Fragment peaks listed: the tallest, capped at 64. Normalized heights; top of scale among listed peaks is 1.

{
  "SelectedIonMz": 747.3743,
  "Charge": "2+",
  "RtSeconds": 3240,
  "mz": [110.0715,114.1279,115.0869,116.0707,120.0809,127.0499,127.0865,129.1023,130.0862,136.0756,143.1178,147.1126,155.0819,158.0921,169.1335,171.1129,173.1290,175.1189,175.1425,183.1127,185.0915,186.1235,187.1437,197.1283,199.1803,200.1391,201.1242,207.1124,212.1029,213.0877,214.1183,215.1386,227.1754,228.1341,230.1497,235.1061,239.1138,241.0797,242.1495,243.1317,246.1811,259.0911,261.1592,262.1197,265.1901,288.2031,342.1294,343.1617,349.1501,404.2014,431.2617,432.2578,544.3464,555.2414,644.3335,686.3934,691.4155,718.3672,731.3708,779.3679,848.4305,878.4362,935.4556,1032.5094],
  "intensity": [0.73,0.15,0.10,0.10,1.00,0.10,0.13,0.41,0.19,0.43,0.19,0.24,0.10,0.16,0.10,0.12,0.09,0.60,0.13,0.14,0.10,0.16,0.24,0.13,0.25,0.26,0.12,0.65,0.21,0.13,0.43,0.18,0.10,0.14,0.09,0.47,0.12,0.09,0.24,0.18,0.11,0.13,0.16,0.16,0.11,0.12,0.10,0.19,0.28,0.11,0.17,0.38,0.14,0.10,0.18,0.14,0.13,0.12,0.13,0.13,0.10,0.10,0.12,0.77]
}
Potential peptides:
#1 SFNLPSGFPDAVSR (confidence 99%)
Modified residues: none
Molecular formula: C67H100N18O21
Calculated monoisotopic mass: 1492.7310 Da
Error: +2.0 ppm
Intensity explained: 34%
Cleavages seen: 8 of 13
Neutral mass: 1492.734 Da
Order taken from the database: S1-F2, G7-F8, P9-D10, A11-S13
Assignments: 120.0809 [F immonium]; 158.0921 [y1-NH3]; 175.1189 [y1]; 207.1124 [a2]; 235.1061 [b2]; 349.1501 [b3]; 432.2578 [y4]; 644.3335 [y6]; 848.4305 [y8]; 935.4556 [y9]; 1032.5094 [y10]

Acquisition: Peptides were produced with trypsin as the protease. Ion dissociation was performed by HCD.